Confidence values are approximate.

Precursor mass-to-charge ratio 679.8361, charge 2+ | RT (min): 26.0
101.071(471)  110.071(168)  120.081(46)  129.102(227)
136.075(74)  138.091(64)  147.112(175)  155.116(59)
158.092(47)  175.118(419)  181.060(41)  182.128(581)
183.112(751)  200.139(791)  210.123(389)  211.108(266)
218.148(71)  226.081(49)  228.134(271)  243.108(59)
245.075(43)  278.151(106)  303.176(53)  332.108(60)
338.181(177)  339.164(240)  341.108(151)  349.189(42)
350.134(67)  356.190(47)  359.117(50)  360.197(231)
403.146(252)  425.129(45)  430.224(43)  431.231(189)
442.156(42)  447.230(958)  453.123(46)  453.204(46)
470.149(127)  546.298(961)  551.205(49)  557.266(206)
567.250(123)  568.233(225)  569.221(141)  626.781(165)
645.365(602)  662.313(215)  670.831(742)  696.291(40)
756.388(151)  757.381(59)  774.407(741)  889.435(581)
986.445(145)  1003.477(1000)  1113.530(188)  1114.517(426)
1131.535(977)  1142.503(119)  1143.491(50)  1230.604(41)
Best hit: QVQNDEVVSGQR
Match confidence: 99%
Modified residues: none
Molecular formula: C54H91N19O22
Backbone bonds with an ion: 11 of 11
Observed mass: 1357.658 Da
Explained peaks:
* 1003.48 = y9
* 1131.54 = y10
* 546.30 = y5
* 447.23 = y4
* 200.14 = a2
* 670.83 = precursor-18^2
* 774.41 = y7
* 645.37 = y6
* 889.44 = y8
* 101.07 = a1
* 1114.52 = y10-17
* 175.12 = y1
* 210.12 = b2-18
* 228.13 = b2
* 211.11 = b2-17
* 339.16 = b3-17
* 360.20 = y3
* 568.23 = b5-17
* 557.27 = y10-18^2
* 1113.53 = y10-18
* 338.18 = b3-18
* 341.11 = int. NDE-18
* 986.45 = y9-17
* 567.25 = b5-18
* 243.11 = int. QN
* 757.38 = y7-17
* 303.18 = y2
* 359.12 = int. NDE
* 158.09 = y1-17
* 356.19 = b3
* 453.20 = b4-17
* 245.08 = int. DE
* 1230.60 = y11
* 696.29 = b6-18

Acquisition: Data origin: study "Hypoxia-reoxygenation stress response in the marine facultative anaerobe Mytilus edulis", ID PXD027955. Species: Mytilus edulis. Sample conditions: material: digestive gland mitochondria; extract: phosphoprotein enrichment; treatment: hypoxia-reoxygenation (10 min anoxia, 15 min reoxygenation). For digestion, trypsin was used. The data come from Q Exactive.